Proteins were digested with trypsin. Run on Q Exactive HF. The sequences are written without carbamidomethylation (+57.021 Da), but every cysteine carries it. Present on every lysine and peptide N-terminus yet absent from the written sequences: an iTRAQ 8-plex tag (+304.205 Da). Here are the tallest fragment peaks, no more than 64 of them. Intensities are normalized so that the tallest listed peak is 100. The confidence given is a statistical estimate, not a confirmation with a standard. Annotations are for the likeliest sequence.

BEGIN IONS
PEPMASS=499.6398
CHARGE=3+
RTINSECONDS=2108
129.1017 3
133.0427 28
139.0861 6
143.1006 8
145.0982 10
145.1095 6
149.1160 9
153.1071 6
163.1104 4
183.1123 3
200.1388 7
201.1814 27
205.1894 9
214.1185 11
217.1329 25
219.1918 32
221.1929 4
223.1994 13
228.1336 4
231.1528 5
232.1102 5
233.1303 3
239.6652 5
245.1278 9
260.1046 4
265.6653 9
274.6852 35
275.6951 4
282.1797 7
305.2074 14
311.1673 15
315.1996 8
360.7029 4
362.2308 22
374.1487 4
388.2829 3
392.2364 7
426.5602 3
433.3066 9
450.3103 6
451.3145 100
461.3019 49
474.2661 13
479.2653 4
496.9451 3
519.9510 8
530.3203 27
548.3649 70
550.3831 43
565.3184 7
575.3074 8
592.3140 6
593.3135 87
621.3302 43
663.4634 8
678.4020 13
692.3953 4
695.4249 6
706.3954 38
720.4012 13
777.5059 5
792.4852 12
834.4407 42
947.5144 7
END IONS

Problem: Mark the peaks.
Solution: 451.3145 y1, 550.3831 y2, 275.6951 y2²⁺, 663.4634 y3, 777.5059 y4, 362.2308 b1, 461.3019 b2, 621.3302 b3, 720.4012 b4, 834.4407 b5, 947.5144 b6, 433.3066 a2, 374.1487 internal-CVN, 133.0427 imm. C(cam)

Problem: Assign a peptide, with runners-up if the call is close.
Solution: GVCVNLVK, probability 99%

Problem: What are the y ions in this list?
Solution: y1, y2, y3 and y4.